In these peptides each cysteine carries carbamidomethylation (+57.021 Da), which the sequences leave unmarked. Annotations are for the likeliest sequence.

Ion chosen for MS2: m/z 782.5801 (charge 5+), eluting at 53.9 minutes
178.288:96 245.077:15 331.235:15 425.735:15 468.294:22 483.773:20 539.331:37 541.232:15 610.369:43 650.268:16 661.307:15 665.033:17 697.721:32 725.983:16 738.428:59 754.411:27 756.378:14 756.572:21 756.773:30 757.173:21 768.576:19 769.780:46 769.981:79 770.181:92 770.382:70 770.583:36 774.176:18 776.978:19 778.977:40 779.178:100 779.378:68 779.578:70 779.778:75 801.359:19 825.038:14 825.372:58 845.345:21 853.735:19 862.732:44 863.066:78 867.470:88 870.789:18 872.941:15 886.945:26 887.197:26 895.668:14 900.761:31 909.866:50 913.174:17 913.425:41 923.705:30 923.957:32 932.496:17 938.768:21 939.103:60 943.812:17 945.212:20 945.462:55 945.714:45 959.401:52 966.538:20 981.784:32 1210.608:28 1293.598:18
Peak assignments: 331.235 = y3, 468.294 = y4, 539.331 = y5, 610.369 = y6, 738.428 = y7, 867.470 = y8, 966.538 = y9, 483.773 = y9(2+), 1210.608 = y11, 754.411 = y14(2+), 932.496 = y17(2+), 697.721 = y19(3+), 870.789 = y23(3+), 541.232 = b10(2+), 650.268 = b11(2+), 845.345 = b14(2+), 909.866 = b15(2+), 959.401 = b16(2+), 801.359 = b20(3+), 825.038 = b21(3+), 1293.598 = b22(2+), 862.732 = b22(3+), 938.768 = b24(3+), 981.784 = b25(3+), 769.780 = prec-CH4SO(5+), 778.977 = prec-H2O(5+), 779.178 = prec-NH3(5+), 769.981 = prec-CH4SO(5+) isotope, 770.181 = prec-CH4SO(5+) 2nd isotope, 770.382 = prec-CH4SO(5+) 3rd isotope, 779.378 = prec-NH3(5+) isotope, 779.578 = prec-NH3(5+) 2nd isotope, 779.778 = prec-NH3(5+) 3rd isotope, 863.066 = b22(3+) isotope, 939.103 = b24(3+) isotope
Top candidate: MSM[Oxidation]GHEVVGHW[Dioxidation]FNEEVKENLALLDEVEQAAHALK [uncertain]; else M[Oxidation]SMGHEVVGHW[Dioxidation]FNEEVKENLALLDEVEQAAHALK [uncertain]
Protein: UPF0231 protein YacL (yacL, P0A8E6)
Residues: 17-50
Taxon: Escherichia coli
Observed mass: 3907.864 Da

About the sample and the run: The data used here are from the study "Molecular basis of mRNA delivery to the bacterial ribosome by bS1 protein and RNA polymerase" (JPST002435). Sample source (organism): Escherichia coli. The enzyme used for digestion was trypsin. Fragmentation was carried out by HCD, with Orbitrap Fusion Lumos as the instrument.